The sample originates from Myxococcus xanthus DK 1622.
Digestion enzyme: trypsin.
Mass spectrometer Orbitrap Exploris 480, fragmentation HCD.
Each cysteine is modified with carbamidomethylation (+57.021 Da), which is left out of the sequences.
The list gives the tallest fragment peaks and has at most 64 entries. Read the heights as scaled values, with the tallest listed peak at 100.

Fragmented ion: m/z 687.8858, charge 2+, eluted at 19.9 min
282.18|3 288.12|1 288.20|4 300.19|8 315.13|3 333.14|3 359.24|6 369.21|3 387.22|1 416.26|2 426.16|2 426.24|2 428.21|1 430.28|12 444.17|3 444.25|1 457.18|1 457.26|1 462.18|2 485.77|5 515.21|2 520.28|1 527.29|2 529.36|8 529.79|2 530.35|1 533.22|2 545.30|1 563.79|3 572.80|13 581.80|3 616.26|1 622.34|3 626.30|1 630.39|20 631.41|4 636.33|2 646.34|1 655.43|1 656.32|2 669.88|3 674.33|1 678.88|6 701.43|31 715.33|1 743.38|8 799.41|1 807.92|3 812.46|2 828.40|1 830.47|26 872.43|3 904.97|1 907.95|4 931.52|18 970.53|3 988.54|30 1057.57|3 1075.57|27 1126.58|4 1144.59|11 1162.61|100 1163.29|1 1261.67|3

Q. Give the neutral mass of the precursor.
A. Subtract 1.00728 from the m/z and multiply the result by 2: 1373.757 Da.

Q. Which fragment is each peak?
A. y2 +IR (288.20), y3 +A (359.24), y4 +A (430.28), y6 +TV (630.39), y7 +A (701.43), y8 +E (830.47), y9 +T (931.52), y10 +G (988.54), y11 +S (1075.57), y12 +S (1162.61), y12++ (581.80), y13 +V (1261.67), b3 +LVS (300.19), b4 +S (387.22), b5 +G (444.25), b7 +TE (674.33), y8-H2O (812.46), y9-H2O++ (457.26), y10-H2O (970.53), y10-H2O++ (485.77), y11-H2O (1057.57), y12-H2O (1144.59), y12-H2O++ (572.80), y13-H2O++ (622.34), b3-H2O (282.18), b4-H2O (369.21), b5-H2O (426.24), b6-H2O (527.29), b7-H2O (656.32), b9-H2O (828.40), a7 (646.34), p-H2O++ (678.88), internal GTE (288.12), internal SSGT (333.14)

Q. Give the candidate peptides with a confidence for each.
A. LVSSGTEATVAAIR
How sure: very high, 99%

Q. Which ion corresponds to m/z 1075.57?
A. At m/z 1075.57 the ion is y11, which denotes the last 11 residues (SGTEATVAAIR), charge 1+.

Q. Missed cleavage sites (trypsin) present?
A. No.

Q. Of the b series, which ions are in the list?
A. b3, b4, b5 and b7.